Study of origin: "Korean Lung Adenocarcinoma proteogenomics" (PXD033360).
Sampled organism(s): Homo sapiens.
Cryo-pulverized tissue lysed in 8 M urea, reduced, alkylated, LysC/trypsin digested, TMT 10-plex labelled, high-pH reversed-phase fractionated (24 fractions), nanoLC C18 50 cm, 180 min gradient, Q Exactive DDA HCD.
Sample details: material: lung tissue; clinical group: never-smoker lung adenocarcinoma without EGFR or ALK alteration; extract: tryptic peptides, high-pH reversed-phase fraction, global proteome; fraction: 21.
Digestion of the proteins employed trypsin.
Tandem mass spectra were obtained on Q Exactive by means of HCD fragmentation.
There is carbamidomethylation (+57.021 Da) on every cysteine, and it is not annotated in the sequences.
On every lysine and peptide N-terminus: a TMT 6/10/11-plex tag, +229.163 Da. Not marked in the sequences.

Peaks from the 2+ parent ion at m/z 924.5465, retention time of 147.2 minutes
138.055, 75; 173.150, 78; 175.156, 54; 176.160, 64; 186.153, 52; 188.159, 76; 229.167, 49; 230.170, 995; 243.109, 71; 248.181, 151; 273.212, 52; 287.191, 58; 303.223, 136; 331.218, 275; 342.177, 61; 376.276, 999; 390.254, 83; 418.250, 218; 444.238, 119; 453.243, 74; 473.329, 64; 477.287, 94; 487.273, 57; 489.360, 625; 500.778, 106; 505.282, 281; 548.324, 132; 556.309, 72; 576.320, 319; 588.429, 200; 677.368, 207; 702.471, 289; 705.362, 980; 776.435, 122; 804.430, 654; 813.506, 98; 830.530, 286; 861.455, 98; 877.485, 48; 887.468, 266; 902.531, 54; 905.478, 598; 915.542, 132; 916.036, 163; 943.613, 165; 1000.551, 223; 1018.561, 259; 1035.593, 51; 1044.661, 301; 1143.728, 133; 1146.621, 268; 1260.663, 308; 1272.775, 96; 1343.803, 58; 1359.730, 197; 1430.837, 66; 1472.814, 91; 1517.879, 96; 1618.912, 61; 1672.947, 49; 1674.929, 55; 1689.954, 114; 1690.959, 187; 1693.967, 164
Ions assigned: 376.28 [y1+]; 489.36 [y2+]; 588.43 [y3+]; 702.47 [y4+]; 830.53 [y5+]; 943.61 [y6+]; 1044.66 [y7+]; 1143.73 [y8+]; 1272.78 [y9+]; 1343.80 [y10+]; 1430.84 [y11+]; 1517.88 [y12+]; 331.22 [b1+]; 418.25 [b2+]; 505.28 [b3+]; 576.32 [b4+]; 705.36 [b5+]; 804.43 [b6+]; 905.48 [b7+]; 1018.56 [b8+]; 1146.62 [b9+]; 1260.66 [b10+]; 1359.73 [b11+]; 1472.81 [b12+]; 813.51 [y5-NH3+]; 487.27 [b3-H2O+]; 887.47 [b7-H2O+]; 1000.55 [b8-H2O+]; 303.22 [a1+]; 390.25 [a2+]; 477.29 [a3+]; 548.32 [a4+]; 677.37 [a5+]; 776.44 [a6+]; 877.49 [a7+]; 915.54 [precursor-H2O++]; 916.04 [precursor-NH3++]; 243.11 [internal QN]; 342.18 [internal QNV]; 230.17 [tag ion]
Peptide call: TSSAEVTIQNVIK, 0.99
Calculated monoisotopic mass: 1847.0770 Da; Precursor mass error: +0.8 ppm; Intensity explained: 84%; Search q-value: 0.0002; Taxon: Homo sapiens; Residues the ladder does not order: none